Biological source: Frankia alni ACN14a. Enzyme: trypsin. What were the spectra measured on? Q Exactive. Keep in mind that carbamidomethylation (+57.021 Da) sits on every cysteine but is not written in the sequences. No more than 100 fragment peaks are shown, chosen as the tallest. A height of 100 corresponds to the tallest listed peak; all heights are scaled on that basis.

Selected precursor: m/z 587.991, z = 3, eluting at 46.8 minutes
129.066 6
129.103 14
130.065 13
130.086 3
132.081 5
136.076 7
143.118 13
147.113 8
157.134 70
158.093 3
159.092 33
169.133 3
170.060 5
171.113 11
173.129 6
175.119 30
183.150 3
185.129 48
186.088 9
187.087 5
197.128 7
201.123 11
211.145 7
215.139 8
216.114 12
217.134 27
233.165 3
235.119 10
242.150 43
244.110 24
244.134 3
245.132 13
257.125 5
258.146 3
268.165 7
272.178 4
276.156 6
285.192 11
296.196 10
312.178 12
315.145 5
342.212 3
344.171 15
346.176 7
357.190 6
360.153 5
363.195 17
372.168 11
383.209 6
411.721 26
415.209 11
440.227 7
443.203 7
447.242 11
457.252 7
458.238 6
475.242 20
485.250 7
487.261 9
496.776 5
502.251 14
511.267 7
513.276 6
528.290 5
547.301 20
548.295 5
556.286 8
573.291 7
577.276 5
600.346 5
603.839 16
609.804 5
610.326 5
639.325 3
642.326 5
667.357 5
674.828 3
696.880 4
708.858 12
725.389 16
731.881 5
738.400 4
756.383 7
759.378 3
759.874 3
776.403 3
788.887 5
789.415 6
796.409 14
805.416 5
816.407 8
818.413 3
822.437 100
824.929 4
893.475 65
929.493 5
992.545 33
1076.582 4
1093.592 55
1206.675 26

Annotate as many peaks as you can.
175.119 (y1+), 312.178 (y2+), 475.242 (y3+), 725.389 (y5+), 363.195 (y5++), 822.437 (y6+), 411.721 (y6++), 893.475 (y7+), 447.242 (y7++), 992.545 (y8+), 496.776 (y8++), 1093.592 (y9+), 547.301 (y9++), 1206.675 (y10+), 603.839 (y10++), 696.880 (y11++), 789.415 (y14++), 185.129 (b2+), 242.150 (b3+), 556.286 (b6+), 158.093 (y1-NH3+), 805.416 (y6-NH3+), 157.134 (a2+), 528.290 (a6+), 129.066 (internal AG), 143.118 (internal VA-CO), 171.113 (internal VA), 173.129 (internal TV-CO), 186.088 (internal GAG), 197.128 (internal LT-H2O), 201.123 (internal TV), 215.139 (internal LT), 216.114 (internal GW-CO), 235.119 (internal PH), 244.110 (internal GW), 257.125 (internal AGAG), 268.165 (internal VAP), 315.145 (internal AGW), 357.190 (internal GWL), 372.168 (internal GAGW), 458.238 (internal GWLT), 511.267 (internal PHLY), 136.076 (imm Y), 159.092 (imm W)

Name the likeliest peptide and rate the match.
LAGAGWLTVAPHLYHR, 99%

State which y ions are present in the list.
y1, y2, y3, y5, y6, y7, y8, y9, y10, y11 and y14.

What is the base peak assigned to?
That peak, m/z 822.437, is y6+: the last 6 residues (PHLYHR), charge 1+.

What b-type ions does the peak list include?
b2, b3 and b6.